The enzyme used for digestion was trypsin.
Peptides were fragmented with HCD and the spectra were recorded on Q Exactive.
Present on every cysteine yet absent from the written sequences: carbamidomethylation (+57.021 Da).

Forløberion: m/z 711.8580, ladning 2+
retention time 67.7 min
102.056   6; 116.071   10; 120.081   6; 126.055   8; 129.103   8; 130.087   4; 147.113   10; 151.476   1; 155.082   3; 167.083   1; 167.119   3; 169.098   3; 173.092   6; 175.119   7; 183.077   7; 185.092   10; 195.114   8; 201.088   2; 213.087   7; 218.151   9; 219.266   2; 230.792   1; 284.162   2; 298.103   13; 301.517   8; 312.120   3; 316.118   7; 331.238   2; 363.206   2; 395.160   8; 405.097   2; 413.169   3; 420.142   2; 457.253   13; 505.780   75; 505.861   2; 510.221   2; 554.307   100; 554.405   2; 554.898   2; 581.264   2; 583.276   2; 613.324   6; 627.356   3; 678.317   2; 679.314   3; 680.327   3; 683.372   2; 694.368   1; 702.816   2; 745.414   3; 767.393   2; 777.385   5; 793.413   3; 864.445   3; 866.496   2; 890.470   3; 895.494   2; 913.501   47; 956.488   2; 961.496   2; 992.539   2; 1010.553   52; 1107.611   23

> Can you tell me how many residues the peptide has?
Length: 14 residues.

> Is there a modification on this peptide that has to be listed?
No, none to report.

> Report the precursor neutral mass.
1421.701 Da, from (m/z − 1.00728) × 2.

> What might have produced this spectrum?
EADPPPAGEEVIAK, secure, 99%

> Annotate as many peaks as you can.
y1+ 147.113 | y2+ 218.151 | y3+ 331.238 | y7+ 745.414 | y9+ 913.501 | y9++ 457.253 | y10+ 1010.553 | y10++ 505.780 | y11+ 1107.611 | y11++ 554.307 | b2+ 201.088 | b3+ 316.118 | b4+ 413.169 | b5+ 510.221 | b7+ 678.317 | y1-H2O+ 129.103 | y1-NH3+ 130.087 | y9-H2O+ 895.494 | y10-H2O+ 992.539 | b2-H2O+ 183.077 | b3-H2O+ 298.103 | b4-H2O+ 395.160 | a1+ 102.056 | a2+ 173.092 | int(PP-CO) 167.119 | int(PA) 169.098 | int(DP-CO) 185.092 | int(PP) 195.114 | int(DP) 213.087 | int(PPPA) 363.206 | int(PAGEEV) 583.276